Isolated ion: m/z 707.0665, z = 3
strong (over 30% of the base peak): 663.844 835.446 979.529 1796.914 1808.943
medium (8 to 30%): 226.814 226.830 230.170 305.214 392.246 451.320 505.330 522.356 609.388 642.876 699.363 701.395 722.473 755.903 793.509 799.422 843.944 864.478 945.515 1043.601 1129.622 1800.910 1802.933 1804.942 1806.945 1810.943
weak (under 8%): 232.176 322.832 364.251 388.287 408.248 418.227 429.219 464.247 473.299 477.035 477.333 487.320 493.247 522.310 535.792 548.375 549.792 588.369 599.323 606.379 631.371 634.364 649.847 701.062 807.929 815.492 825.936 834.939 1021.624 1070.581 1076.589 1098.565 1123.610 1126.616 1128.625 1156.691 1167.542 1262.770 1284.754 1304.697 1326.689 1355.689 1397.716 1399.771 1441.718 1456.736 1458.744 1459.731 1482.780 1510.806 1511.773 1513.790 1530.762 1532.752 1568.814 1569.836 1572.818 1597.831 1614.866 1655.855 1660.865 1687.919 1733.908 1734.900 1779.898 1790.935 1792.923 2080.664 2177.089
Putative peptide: [TMTpro]-SLTNDQIVEALSAK[TMTpro] with a sodium ion in place of a proton (+21.982 Da) (unlocalised) - strong
Precursor neutral mass: 2118.178 Da
Ions assigned:
| m/z | ion |
|---|---|
| 305.214 | cleaved tag |
| 364.251 | a1 |
| 392.246 | b1 |
| 451.320 | y1 |
| 477.333 | a2 |
| 487.320 | b2-H2O |
| 505.330 | b2 |
| 522.310 | y7 2+ |
| 522.356 | y2 |
| 588.369 | b3-H2O |
| 606.379 | b3 |
| 609.388 | y3 |
| 634.364 | y9-NH3 2+ |
| 642.876 | y9 2+ |
| 701.062 | precursor-H2O 3+ |
| 701.395 | precursor-NH3 3+ |
| 722.473 | y4 |
| 793.509 | y5 |
| 799.422 | y12-NH3 2+ |
| 807.929 | y12 2+ |
| 835.446 | b5 |
| 864.478 | y13 2+ |
| 1043.601 | y7 |
| 1076.589 | b7 |
| 1156.691 | y8 |
| 1284.754 | y9 |
| 1326.689 | b9 |
| 1397.716 | b10 |
| 1399.771 | y10 |
| 1510.806 | b11 |
| 1569.836 | a12 |
| 1597.831 | b12 |
| 1614.866 | y12 |

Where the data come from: Proteins were proteolysed with trypsin. Source instrument: Orbitrap Fusion Lumos.